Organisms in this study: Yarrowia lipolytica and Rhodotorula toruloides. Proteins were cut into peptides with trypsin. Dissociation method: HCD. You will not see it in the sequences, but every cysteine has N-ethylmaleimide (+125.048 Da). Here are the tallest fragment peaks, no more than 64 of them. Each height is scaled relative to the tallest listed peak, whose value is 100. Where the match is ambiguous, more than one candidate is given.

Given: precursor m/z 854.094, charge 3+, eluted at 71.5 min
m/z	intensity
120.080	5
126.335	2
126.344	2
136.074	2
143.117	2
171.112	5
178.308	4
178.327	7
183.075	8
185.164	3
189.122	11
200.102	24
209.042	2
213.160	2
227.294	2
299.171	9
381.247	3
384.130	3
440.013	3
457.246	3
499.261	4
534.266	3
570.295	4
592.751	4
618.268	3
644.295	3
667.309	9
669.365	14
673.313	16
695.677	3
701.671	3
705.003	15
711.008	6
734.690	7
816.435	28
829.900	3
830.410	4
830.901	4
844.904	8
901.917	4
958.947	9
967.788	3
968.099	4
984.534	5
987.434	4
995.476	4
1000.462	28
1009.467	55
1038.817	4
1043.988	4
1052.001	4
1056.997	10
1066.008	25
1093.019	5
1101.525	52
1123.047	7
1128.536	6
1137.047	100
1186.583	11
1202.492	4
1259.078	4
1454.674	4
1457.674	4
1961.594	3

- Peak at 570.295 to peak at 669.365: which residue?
  The match is valine (V): gap 99.070, residue mass 99.068.

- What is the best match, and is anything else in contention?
  RINDAVFPACQGGPHNNTIAAVAV, probability 99%

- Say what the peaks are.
  120.080 -> F immonium, 171.112 -> y(2)-H2O+, 189.122 -> y(2)+, 457.246 -> b(8)++, 499.261 -> b(4)+, 570.295 -> b(5)+, 669.365 -> b(6)+, 816.435 -> b(7)+, 844.904 -> b(15)++, 901.917 -> b(16)++, 958.947 -> b(17)++, 984.534 -> b(9)+, 1000.462 -> b(18)-H2O++, 1009.467 -> b(18)++, 1056.997 -> b(19)-H2O++, 1066.008 -> b(19)++, 1093.019 -> b(20)-NH3++, 1101.525 -> b(20)++, 1128.536 -> b(21)-NH3++, 1137.047 -> b(21)++, 1186.583 -> b(22)++, 1454.674 -> b(13)+

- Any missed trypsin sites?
  1 (after R1).

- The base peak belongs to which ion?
  mz=1137.047; ion=b(21)++; description=the first 21 residues (RINDAVFPACQGGPHNNTIAA), charge 2+

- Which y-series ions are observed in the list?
  y2.

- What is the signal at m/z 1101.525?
  m/z 1101.525 corresponds to b(20)++, i.e. the first 20 residues (RINDAVFPACQGGPHNNTIA), charge 2+.